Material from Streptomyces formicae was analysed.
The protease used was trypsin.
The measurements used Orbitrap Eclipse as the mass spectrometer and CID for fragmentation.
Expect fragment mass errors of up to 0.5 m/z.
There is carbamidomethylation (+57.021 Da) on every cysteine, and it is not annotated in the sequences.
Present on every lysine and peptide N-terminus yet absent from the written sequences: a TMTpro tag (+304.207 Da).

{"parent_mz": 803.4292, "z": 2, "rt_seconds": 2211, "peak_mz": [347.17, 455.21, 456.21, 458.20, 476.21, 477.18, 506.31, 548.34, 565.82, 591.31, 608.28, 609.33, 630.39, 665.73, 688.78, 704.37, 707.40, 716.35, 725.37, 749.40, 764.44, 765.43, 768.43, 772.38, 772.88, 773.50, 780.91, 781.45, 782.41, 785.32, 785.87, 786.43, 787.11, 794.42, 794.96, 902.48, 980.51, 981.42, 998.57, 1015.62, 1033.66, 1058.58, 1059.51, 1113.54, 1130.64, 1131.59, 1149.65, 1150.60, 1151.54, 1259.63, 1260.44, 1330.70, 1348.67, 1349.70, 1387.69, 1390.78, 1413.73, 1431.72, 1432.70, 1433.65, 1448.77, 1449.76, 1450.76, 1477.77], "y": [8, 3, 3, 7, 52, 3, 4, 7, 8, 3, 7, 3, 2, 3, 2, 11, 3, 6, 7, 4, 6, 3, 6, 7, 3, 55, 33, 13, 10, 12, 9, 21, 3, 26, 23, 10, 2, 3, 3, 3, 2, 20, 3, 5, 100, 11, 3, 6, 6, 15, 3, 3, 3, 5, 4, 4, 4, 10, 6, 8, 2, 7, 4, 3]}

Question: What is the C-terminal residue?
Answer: That is arginine (R).

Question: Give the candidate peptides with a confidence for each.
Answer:
* SRPQELDEATR | secure

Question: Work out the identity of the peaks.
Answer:
y3	347.17
y4	476.21
y5	591.31
y6	704.37
y9	1058.58
b2	548.34
b4	773.50
b5	902.48
b6	1015.62
b7	1130.64
b8	1259.63
b9	1330.70
b10	1431.72
y4-H2O	458.20
b6-NH3	998.57
b7-NH3	1113.54
b10-H2O	1413.73
precursor-H2O++	794.42
y4 iso1	477.18
y9 iso1	1059.51
b7 iso1	1131.59
b8 iso1	1260.44
b10 iso1	1432.70

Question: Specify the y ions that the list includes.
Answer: y3, y4, y5, y6 and y9.

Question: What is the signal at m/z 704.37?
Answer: You are looking at y6 at m/z 704.37, which corresponds to the last 6 residues (LDEATR), charge 1+.